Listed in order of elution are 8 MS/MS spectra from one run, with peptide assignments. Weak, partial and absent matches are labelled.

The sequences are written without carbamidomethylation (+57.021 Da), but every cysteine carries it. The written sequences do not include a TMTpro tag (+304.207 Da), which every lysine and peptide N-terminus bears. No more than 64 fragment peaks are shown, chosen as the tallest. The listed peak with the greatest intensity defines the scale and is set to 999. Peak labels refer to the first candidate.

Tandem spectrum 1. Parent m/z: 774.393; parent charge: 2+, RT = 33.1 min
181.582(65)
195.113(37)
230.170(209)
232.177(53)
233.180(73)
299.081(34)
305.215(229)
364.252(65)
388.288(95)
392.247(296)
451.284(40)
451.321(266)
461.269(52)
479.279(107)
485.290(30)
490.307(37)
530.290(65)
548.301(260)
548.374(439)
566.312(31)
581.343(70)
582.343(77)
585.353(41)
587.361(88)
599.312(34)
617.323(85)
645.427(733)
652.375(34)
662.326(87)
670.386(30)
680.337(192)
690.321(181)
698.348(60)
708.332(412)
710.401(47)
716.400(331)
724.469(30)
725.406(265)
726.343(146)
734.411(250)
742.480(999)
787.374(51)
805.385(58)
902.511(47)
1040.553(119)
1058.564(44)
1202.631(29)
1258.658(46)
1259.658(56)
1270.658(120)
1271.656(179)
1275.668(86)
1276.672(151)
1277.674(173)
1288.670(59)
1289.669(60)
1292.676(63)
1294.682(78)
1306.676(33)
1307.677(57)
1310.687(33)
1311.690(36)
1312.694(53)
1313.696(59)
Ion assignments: y1 +K = 451.321, y2 +P = 548.374, y3 +P = 645.427, y4 +P = 742.480, y5 +C = 902.511, b1 +S = 392.247, b2 +S = 479.279, y4-H2O = 724.469, y7-H3PO4 = 1058.564, b2-H2O = 461.269, b3-H3PO4 = 548.301, b4-H3PO4 = 708.332, b5-H3PO4 = 805.385, a1 = 364.252, a2 = 451.284, parent-H3PO4++ = 725.406, int(PP) = 195.113, tag ion = 305.215
Possible identities:
* SSS(ph)CPPPK, probability 98%

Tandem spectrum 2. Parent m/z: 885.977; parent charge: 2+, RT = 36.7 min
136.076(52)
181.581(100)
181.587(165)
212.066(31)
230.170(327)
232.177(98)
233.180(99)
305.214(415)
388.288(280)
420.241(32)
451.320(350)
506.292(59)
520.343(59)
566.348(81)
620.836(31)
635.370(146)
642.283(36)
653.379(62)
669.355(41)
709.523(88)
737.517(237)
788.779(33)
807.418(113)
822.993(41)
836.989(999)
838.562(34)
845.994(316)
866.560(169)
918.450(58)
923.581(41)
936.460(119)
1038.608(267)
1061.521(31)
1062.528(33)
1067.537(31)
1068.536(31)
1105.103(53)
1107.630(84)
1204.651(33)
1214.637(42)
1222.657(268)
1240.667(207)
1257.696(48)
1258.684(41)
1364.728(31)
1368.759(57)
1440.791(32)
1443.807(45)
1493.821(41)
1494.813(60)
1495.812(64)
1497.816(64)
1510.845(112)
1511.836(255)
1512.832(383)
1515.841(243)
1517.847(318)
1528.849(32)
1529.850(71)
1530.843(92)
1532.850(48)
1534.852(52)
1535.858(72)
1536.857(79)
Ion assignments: y1 +K = 451.320, y2 +D = 566.348, b1 +K = 737.517, b2 +E = 866.560, b3 +G = 923.581, b4 +D = 1038.608, y3-H3PO4 = 635.370, y5-H3PO4 = 807.418, y6-H3PO4 = 936.460, b5-H3PO4 = 1107.630, b6-H3PO4 = 1222.657, a1 = 709.523, a2 = 838.562, parent-H3PO4++ = 836.989, tag ion = 305.214
Possible identities:
* KEGDS(ph)DK, probability 99%

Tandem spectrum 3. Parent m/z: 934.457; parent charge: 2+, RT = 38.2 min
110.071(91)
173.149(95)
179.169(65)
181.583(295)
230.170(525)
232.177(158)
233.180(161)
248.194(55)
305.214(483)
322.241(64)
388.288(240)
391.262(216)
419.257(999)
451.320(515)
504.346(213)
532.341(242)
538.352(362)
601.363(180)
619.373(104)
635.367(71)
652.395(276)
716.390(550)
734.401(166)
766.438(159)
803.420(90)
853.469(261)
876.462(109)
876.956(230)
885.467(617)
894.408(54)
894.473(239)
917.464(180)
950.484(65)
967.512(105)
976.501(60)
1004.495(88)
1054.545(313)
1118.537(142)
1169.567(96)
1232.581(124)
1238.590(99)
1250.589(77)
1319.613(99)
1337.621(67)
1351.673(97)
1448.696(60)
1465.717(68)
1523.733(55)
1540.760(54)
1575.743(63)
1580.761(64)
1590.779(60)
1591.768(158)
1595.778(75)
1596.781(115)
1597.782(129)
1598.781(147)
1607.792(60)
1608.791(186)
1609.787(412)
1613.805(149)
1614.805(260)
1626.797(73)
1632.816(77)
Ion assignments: y1 +K = 451.320, y2 +S = 538.352, y3 +N = 652.395, y4 +N = 766.438, y5 +S = 853.469, y6 +N = 967.512, y7 +S = 1054.545, y8 +D = 1169.567, b1 +N = 419.257, b2 +L = 532.341, y3-NH3 = 635.367, y6-NH3 = 950.484, y9-H3PO4 = 1238.590, y10-H3PO4 = 1351.673, b3-H3PO4 = 601.363, b4-H3PO4 = 716.390, b5-H3PO4 = 803.420, b6-H3PO4 = 917.464, b7-H3PO4 = 1004.495, b8-H3PO4 = 1118.537, b9-H3PO4 = 1232.581, b10-H3PO4 = 1319.613, a1 = 391.262, a2 = 504.346, parent-H3PO4++ = 885.467, tag ion = 305.214
Possible identities:
* NLS(ph)DSNSNNSK, probability 70%
* NLSDS(ph)NSNNSK, probability 30%

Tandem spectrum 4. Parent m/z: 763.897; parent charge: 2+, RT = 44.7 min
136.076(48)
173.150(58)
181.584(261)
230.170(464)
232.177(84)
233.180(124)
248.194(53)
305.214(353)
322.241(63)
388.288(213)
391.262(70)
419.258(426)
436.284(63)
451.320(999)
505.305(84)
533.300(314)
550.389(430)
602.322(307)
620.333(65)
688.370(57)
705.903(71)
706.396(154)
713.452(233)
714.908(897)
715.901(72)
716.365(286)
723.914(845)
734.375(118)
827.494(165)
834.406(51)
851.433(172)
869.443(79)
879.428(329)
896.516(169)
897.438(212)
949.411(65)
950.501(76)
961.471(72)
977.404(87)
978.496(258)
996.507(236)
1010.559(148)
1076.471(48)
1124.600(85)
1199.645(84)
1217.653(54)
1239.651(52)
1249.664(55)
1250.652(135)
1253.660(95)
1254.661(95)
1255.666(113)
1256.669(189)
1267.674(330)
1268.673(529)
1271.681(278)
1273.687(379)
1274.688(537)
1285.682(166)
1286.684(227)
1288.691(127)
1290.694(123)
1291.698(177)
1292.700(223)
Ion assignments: y1 +K = 451.320, y2 +V = 550.389, y3 +Y = 713.452, y4 +N = 827.494, b1 +N = 419.258, b2 +N = 533.300, b5 +S(ph)NY = 977.404, b6 +V = 1076.471, y5-H3PO4 = 896.516, y6-H3PO4 = 1010.559, b3-H3PO4 = 602.322, b4-H3PO4 = 716.365, b5-H3PO4 = 879.428, b6-H3PO4 = 978.496, a1 = 391.262, a2 = 505.305, a5 = 949.411, parent-H3PO4++ = 714.908, imm Y = 136.076, tag ion = 305.214
Possible identities:
* NNS(ph)NYVK, probability 99%

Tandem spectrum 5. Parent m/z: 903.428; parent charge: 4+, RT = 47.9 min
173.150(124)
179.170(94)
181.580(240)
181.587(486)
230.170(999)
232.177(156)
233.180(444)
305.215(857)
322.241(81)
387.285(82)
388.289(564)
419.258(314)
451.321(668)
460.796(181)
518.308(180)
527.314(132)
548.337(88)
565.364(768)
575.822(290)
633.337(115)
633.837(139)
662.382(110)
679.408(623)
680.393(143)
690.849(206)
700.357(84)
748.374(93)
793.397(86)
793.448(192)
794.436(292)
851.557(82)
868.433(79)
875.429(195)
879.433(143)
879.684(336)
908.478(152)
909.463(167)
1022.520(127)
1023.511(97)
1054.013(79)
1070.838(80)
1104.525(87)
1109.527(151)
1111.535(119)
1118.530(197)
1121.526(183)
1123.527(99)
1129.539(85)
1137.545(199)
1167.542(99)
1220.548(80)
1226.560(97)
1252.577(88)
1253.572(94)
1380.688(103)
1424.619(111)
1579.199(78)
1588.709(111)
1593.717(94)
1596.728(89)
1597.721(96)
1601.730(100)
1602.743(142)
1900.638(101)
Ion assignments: y1 +K = 451.321, y2 +N = 565.364, y3 +N = 679.408, y4 +N = 793.448, y5 +D = 908.478, y6 +N = 1022.520, y19++ = 1596.728, b1 +N = 419.258, b2 +K = 851.557, y2-NH3 = 548.337, y3-NH3 = 662.382, b3-H3PO4++ = 460.796, b4-H3PO4++ = 518.308, b5-H3PO4++ = 575.822, b6-H3PO4++ = 633.337, b7-H3PO4 = 1380.688, b7-H3PO4++ = 690.849, tag ion = 305.215, b6-H3PO4++ M+1 = 633.837
Possible identities:
* NKS(ph)DDDDNYKGDDNNDNNNK, probability 99%

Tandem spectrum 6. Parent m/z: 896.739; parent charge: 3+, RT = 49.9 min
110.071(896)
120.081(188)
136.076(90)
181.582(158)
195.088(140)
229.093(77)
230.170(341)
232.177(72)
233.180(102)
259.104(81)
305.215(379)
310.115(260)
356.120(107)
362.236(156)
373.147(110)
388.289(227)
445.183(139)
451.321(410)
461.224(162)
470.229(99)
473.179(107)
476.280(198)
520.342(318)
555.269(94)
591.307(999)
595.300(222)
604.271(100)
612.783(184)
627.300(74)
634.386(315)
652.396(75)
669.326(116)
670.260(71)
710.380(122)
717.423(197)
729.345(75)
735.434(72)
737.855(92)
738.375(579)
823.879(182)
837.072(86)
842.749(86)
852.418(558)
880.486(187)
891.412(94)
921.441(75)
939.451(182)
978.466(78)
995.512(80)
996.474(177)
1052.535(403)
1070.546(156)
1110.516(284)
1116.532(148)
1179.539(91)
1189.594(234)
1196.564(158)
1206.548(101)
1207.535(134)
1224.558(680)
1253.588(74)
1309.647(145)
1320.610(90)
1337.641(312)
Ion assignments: y1 +K = 451.321, b1 +G = 362.236, b2 +N = 476.280, b3 +D = 591.307, b4 +F = 738.375, b5 +N = 852.418, b6 +S = 939.451, b7 +G = 996.474, b8 +N = 1110.516, b9 +N = 1224.558, b10 +I = 1337.641, b11++ +H = 737.855, b13++ +GD = 823.879, y2-H3PO4 = 520.342, y3-H3PO4 = 634.386, y7-H3PO4 = 1116.532, y8-H3PO4 = 1253.588, y8-H3PO4++ = 627.300, b6-H2O = 921.441, b7-H2O = 978.466, b9-H2O = 1206.548, b9-NH3 = 1207.535, b10-NH3 = 1320.610, b11-NH3++ = 729.345, a4 = 710.380, a9 = 1196.564, a10 = 1309.647, int(HG) = 195.088, int(NN) = 229.093, int(NSG) = 259.104, int(HGD) = 310.115, int(NSGN) = 373.147, int(HGDY) = 473.179, imm H = 110.071, imm F = 120.081, imm Y = 136.076, tag ion = 305.215
Possible identities:
* GNDFNSGNNIHGDYM(ox)NS(ph)K, probability 99%

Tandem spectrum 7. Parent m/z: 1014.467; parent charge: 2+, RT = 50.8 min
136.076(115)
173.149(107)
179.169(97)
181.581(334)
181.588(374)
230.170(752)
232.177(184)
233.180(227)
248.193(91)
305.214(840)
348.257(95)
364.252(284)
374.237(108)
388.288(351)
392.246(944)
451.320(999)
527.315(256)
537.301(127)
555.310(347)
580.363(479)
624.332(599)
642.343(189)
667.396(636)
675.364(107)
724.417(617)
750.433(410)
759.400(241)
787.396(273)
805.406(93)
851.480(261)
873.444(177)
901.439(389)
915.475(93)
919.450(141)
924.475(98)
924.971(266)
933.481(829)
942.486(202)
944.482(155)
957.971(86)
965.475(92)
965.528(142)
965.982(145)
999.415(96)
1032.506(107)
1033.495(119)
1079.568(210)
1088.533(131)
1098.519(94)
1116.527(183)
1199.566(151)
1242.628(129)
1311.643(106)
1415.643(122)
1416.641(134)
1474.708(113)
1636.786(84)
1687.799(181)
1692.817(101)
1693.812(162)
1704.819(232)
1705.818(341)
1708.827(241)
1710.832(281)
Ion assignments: y1 +K = 451.320, y2 +E = 580.363, y3 +S = 667.396, b1 +S = 392.246, b2 +Y = 555.310, b3 +S = 642.343, b4 +Y = 805.406, b5 +N = 919.450, b6 +N = 1033.495, y4-CH4SO = 750.433, b2-H2O = 537.301, b3-H2O = 624.332, b4-H2O = 787.396, b5-H2O = 901.439, b7-H3PO4 = 1116.527, a1 = 364.252, a2 = 527.315, parent-H3PO4++ = 965.475, imm Y = 136.076, tag ion = 305.214, parent-H3PO4++ M+1 = 965.982
Possible identities:
* SYSYNNT(ph)M(ox)SEK, probability 95%

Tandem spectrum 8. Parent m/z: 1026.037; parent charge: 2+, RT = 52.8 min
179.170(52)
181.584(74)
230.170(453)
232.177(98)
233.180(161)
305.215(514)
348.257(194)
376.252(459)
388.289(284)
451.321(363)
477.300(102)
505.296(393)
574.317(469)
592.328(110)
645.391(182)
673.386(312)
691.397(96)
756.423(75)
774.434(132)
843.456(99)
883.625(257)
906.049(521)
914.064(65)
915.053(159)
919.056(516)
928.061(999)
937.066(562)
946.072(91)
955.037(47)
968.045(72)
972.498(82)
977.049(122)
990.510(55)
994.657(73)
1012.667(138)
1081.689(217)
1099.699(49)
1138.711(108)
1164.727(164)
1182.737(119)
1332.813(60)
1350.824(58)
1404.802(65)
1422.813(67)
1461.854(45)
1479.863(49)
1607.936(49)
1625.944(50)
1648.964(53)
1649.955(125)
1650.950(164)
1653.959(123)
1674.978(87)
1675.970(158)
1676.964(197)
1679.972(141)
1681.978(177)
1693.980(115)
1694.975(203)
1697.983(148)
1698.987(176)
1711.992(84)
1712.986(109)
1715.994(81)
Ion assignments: y1 +K = 451.321, y2 +K = 883.625, y3 +E = 1012.667, b1 +A = 376.252, b2 +E = 505.296, b3 +S = 592.328, b4 +V = 691.397, y3-H2O = 994.657, y4-H3PO4 = 1081.689, b3-H2O = 574.317, b4-H2O = 673.386, b5-H3PO4 = 774.434, a1 = 348.257, a2 = 477.300, parent-H3PO4++ = 977.049, tag ion = 305.215
Possible identities:
* AESVT(ph)S(ph)EKK, probability 80%
* AES(ph)VTS(ph)EKK, probability 20%

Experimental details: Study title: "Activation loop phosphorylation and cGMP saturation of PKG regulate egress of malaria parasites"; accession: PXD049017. Species sampled: Plasmodium falciparum 3D7. The sample: strain: 3D7; material: schizonts; treatment: compound 2 for 2 h then washout for 15 min; extract: phosphopeptides (SMOAC TiO2 and Fe-NTA), high pH reversed-phase fraction; tmt mix: PKG-GFP control, pkg T695A and pkg T695E lines (rapamycin treated), 3 biological x 2 technical replicates; fraction: 4. The peptides come from proteins digested with trypsin. Setup: Orbitrap Eclipse, HCD.